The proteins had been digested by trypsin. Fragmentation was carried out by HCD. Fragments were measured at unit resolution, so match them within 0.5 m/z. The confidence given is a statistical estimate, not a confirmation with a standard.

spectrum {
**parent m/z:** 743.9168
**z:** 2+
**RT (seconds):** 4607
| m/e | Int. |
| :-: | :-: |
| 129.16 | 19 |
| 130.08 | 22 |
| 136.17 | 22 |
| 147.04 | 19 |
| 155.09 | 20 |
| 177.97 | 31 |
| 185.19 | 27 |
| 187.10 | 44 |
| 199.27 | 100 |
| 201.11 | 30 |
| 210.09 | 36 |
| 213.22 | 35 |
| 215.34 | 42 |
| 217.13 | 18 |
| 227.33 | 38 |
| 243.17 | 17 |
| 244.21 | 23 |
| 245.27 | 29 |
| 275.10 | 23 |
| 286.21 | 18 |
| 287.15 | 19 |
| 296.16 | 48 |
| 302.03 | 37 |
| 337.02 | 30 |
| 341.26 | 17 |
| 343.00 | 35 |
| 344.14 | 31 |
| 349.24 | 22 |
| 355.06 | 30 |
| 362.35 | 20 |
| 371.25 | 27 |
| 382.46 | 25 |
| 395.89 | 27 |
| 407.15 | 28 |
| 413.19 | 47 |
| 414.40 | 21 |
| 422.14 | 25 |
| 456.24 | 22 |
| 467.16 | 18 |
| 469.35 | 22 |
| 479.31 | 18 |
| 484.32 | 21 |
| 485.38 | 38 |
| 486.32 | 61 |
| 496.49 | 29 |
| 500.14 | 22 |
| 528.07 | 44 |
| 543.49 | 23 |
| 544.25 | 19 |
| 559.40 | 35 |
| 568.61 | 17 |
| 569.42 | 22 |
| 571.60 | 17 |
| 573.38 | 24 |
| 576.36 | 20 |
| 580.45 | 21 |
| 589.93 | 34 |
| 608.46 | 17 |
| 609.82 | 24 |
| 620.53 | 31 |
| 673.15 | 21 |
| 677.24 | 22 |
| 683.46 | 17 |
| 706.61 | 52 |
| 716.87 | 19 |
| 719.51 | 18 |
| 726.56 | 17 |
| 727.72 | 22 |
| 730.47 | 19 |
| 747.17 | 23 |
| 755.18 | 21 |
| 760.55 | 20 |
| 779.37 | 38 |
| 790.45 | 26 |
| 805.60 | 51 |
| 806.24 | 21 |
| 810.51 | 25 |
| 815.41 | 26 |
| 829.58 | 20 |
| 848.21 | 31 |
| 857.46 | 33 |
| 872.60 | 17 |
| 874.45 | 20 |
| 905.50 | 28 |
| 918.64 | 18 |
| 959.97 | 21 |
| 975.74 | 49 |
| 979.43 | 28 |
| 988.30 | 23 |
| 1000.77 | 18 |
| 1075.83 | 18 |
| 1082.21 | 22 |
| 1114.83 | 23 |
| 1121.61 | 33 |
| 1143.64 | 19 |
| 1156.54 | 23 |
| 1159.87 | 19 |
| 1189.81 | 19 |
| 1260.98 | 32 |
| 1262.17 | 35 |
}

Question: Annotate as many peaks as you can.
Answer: 136.17 -> Imm-Y, 199.27 -> a2+, 227.33 -> b2+, 413.19 -> b4+, 486.32 -> y5+, 569.42 -> b6+, 706.61 -> y7+, 805.60 -> y8+, 918.64 -> y9+, 975.74 -> y10+, 1189.81 -> y12+, 1260.98 -> y13+

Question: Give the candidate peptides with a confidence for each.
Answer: LIADVGLVGYPNAGK
Estimated confidence: confident